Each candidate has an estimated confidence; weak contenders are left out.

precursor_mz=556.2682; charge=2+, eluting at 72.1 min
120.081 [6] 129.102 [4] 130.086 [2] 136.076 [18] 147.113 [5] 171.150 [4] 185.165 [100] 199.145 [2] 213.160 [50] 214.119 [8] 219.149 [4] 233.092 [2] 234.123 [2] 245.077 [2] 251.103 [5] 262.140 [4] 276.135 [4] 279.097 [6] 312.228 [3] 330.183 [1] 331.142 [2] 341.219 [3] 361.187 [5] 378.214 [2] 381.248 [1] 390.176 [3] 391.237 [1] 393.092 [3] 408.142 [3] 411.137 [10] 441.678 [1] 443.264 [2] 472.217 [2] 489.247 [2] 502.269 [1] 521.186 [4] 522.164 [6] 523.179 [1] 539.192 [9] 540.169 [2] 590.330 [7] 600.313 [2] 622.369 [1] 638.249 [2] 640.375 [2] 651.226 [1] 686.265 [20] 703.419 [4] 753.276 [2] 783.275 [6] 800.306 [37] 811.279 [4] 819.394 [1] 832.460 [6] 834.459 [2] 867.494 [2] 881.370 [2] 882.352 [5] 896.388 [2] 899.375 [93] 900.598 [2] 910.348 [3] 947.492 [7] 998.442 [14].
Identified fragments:
147.113	y1+
262.140	y2+
411.137	y3+
539.192	y4+
686.265	y5+
800.306	y6+
899.375	y7+
998.442	y8+
213.160	b2+
312.228	b3+
129.102	y1-H2O+
130.086	y1-NH3+
521.186	y4-H2O+
522.164	y4-NH3+
783.275	y6-NH3+
881.370	y7-H2O+
882.352	y7-NH3+
441.678	y7-NH3++
185.165	a2+
171.150	int VV-CO
199.145	int VV
214.119	int VN
276.135	int FQ
361.187	int VNF
390.176	int NFQ
393.092	int QC[Methylthio]D
489.247	int VNFQ
120.081	imm(F)
Candidates: {"LVVNFQC[Methylthio]DK": "very strong, 99%"}
Elemental formula: C48H78N12O14S2; Calculated monoisotopic mass: 1110.5202 Da; Precursor mass error: +1.5 ppm; From protein: Protein-glutamine gamma-glutamyltransferase 2 (Tgm2, Q9WVJ6); Organism: Rattus norvegicus; Observed mass: 1110.522 Da

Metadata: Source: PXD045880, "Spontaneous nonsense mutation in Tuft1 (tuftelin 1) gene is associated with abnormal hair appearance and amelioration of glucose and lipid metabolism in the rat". The sample material stems from Rattus norvegicus. Conditions of this sample: strain: BXH6 recombinant inbred; material: liver; genotype: wild type. Proteins were cut into peptides with trypsin. Mass spectrometer: Orbitrap Exploris 480. Fragmentation method: HCD.